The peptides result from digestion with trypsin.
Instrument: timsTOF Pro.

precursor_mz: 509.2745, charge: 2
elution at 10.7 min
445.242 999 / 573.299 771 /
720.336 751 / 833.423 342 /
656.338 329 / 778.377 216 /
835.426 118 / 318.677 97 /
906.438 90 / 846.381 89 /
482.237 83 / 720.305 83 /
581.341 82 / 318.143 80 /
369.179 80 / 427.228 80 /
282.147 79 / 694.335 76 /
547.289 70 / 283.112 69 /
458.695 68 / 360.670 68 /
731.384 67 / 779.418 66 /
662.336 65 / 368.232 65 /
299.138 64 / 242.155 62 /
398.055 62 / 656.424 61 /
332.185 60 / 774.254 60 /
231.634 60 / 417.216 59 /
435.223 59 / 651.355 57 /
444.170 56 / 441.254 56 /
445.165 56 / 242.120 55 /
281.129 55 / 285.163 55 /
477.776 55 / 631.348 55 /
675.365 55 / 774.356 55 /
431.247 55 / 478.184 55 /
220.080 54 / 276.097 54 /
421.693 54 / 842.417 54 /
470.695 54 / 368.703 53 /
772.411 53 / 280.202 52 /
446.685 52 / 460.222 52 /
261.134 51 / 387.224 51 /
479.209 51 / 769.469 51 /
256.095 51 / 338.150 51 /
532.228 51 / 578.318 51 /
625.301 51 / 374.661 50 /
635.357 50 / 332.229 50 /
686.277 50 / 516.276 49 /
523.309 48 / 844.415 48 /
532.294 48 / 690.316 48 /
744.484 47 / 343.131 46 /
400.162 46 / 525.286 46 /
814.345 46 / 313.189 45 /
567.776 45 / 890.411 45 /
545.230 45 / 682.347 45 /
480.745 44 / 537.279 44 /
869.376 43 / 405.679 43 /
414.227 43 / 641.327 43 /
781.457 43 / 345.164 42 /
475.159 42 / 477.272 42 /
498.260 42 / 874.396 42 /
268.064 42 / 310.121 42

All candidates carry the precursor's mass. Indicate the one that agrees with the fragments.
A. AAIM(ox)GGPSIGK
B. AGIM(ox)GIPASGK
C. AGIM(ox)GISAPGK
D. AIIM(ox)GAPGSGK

D. The number of matched b and y ions is 1 for A, 2 for B, 1 for C and 7 for D.

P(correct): 0.99
Fragment assignments:
516.276: y6
720.336: y8
360.670: y8++
833.423: y9
417.216: y9++
445.242: b4
573.299: b6
427.228: y5-H2O
498.260: y6-H2O
656.338: y8-CH4SO
280.202: b3-H2O
477.272: parent-CH4SO++